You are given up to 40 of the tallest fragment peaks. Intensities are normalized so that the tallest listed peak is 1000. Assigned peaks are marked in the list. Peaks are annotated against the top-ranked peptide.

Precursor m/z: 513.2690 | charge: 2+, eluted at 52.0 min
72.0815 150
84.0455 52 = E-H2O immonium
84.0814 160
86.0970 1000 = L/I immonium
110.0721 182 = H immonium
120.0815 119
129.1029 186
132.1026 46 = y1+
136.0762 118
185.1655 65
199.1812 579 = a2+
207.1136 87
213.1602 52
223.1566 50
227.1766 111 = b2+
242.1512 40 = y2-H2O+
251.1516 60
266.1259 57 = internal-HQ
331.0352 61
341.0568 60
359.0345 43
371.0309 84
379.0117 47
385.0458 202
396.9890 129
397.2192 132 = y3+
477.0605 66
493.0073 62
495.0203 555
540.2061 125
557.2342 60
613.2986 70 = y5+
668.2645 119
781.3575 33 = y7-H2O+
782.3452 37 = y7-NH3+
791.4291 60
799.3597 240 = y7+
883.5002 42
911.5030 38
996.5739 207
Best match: LLGESEHQL
Confidence: secure, 98%
PTMs: none
Explained intensity: 46%
Bonds covered: 4 of 8
From protein: Serologically defined colon cancer antigen 8 (SDCCAG8, Q86SQ7)
Protein positions: 527-535
Species: Homo sapiens
Measured neutral mass: 1024.523 Da

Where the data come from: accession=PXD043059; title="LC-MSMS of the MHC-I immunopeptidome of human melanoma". Species sampled: Homo sapiens. Sample details: extract: MHC class I immunoprecipitated peptides. Peptides analyzed as is, no protease digest. MS/MS acquired on orbitrap.